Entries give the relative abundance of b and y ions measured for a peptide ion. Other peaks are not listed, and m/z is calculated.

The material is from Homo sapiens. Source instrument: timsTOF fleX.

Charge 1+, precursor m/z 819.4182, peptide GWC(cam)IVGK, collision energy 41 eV
303.203 22 y3
404.139 100 b3
416.287 37 y4
517.223 45 b4
576.317 7 y5
616.291 36 b5
673.313 37 b6

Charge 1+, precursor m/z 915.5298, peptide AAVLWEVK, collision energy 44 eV
242.150 67 b3
355.234 100 b4
375.224 44 y3
541.313 12 b5
561.303 77 y4
670.356 95 b6
674.387 74 y5
769.424 88 b7
773.456 60 y6

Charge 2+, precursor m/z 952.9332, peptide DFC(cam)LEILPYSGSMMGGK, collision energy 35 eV
261.156 15 y3
392.196 42 y4
423.133 31 b3
536.217 44 b4
665.260 39 b5
667.290 31 y7
754.322 72 y8
778.344 59 b6
891.428 47 b7
1014.438 100 y10
1127.522 47 y11
1238.576 29 b10
1369.649 8 y13
1482.733 18 y14

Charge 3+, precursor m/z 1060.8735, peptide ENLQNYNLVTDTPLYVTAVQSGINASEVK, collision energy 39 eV
357.177 92 b3
375.224 13 y3
462.256 58 y4
485.235 62 b4
516.770 91 y10^2
533.293 54 y5
599.278 54 b5
647.336 100 y6
652.346 90 y13^2
760.420 81 y7
762.342 45 b6
817.441 85 y8
876.385 31 b7
888.481 82 y17^2
904.473 74 y9
996.518 68 y19^2
1032.532 50 y10
1047.042 85 y20^2
1088.537 94 b9
1096.576 87 y21^2
1131.600 64 y11
1189.585 32 b10
1202.638 68 y12
1210.139 71 y23^2
1303.685 12 y13

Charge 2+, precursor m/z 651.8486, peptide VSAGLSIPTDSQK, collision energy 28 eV
275.171 32 y2
362.203 12 y3
428.250 30 b5
515.282 36 b6
578.278 62 y5
628.366 40 b7
675.331 100 y6
725.419 9 b8
788.415 28 y7
875.447 37 y8
941.494 10 b10
988.531 18 y9
1045.552 25 y10
1116.589 5 y11
1203.622 23 y12

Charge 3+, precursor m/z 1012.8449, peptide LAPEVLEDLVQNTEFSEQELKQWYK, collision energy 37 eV
411.224 76 b4
807.894 80 y12^2
1029.002 52 y16^2
1085.544 100 y17^2
1264.121 62 y20^2
1321.700 17 b12